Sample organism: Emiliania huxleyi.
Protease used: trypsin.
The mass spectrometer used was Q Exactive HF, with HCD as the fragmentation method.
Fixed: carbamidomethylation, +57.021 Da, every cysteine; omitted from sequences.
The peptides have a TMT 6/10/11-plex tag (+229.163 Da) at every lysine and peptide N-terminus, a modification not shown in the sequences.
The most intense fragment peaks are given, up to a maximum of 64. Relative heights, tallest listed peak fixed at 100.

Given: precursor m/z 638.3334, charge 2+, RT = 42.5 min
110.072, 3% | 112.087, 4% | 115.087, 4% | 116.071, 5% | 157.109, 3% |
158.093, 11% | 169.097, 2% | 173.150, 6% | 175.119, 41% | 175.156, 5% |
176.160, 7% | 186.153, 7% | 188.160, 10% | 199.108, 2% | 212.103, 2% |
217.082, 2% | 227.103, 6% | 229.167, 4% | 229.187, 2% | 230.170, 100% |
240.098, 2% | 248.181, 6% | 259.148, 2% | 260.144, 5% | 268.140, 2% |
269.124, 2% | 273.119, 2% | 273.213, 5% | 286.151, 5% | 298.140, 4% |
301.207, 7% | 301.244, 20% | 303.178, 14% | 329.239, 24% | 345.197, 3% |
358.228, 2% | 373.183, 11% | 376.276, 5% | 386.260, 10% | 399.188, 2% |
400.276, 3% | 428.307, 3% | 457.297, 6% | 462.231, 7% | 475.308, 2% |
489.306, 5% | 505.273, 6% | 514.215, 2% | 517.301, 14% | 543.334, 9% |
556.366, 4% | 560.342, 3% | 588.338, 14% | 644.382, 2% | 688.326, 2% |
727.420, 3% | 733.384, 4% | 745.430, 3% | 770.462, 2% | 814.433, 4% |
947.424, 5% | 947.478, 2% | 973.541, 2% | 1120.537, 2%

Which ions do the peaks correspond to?
175.119 y1; 462.231 y4; 688.326 y6; 947.424 y9; 329.239 b1; 386.260 b2; 517.301 b3; 588.338 b4; 814.433 b6; 157.109 y1-H2O; 158.093 y1-NH3; 273.119 y2-NH3; 373.183 y3-H2O; 301.244 a1; 489.306 a3; 560.342 a4; 298.140 int(APE); 399.188 int(PEAT); 514.215 int(PEATD); 112.087 immonium R-NH3; 230.170 cleaved tag

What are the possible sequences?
{"VGMAPEATDR": "near certain, 99%"}

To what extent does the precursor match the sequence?
The expected m/z is 638.3319, making the error +2.4 ppm.

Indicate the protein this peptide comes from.
Uncharacterized protein (EMIHUDRAFT_100149, R1CYF0), residues 335 to 344 (shared; other genes: 1).

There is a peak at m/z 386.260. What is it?
m/z 386.260 = b2; the first 2 residues (VG), charge 1+.

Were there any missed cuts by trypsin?
The peptide contains none.